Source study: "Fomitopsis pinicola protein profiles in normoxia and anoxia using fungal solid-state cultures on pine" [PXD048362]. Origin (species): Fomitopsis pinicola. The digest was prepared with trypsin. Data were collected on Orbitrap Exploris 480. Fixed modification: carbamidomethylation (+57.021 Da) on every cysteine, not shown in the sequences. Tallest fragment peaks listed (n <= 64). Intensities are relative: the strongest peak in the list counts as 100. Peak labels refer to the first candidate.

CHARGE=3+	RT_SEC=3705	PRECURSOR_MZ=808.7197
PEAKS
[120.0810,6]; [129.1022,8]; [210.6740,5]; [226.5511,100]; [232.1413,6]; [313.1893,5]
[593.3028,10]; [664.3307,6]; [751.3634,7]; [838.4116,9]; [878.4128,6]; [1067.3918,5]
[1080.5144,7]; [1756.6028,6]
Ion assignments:
593.3028  y5
751.3634  y7
838.4116  y8
1080.5144  y11
664.3307  b6
120.0810  imm(F)
Proposed sequence: IAIDNHPYICFGGQSSAPYSAR, probability 60%